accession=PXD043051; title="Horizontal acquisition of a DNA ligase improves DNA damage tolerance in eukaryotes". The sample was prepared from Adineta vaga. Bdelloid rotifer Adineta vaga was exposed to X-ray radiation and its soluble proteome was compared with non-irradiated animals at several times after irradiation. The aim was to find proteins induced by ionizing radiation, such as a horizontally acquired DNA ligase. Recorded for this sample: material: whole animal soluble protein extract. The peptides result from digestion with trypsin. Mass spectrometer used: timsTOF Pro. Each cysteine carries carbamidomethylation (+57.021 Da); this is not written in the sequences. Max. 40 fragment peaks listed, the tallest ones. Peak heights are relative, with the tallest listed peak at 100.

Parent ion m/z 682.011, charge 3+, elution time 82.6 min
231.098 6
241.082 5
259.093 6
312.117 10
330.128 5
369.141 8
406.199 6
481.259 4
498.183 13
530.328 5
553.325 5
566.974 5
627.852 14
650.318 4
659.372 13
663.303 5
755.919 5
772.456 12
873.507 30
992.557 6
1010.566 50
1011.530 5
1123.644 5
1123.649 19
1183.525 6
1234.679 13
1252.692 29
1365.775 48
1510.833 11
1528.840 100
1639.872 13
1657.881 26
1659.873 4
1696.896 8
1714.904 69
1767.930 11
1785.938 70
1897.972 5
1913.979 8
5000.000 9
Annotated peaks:
mz,ion
530.328,y4
659.372,y5 +E
772.456,y6 +L
873.507,y7 +T
1010.566,y8 +H
1123.649,y9 +I
1252.692,y10 +E
1365.775,y11 +L
1528.840,y12 +Y
1657.881,y13 +E
1714.904,y14 +G
1785.938,y15 +A
259.093,b2 +EE
330.128,b3 +A
992.557,y8-H2O
553.325,y9-H2O 2+
1234.679,y10-H2O
1510.833,y12-H2O
755.919,y12-H2O 2+
1639.872,y13-H2O
1696.896,y14-H2O
1767.930,y15-H2O
1897.972,y16-NH3
241.082,b2-H2O
312.117,b3-H2O
369.141,b4-H2O
498.183,b5-H2O
231.098,a2
406.199,internal EYL
Candidate: EEAGEYLEIHTLEEIIR
Certainty: 99%
Modifications: none | Elemental formula: C90H142N22O32 | Calculated mass: 2043.0161 Da | Explained intensity: 90% | Cleavages seen: 12 of 16 | Neutral mass: 2043.011 Da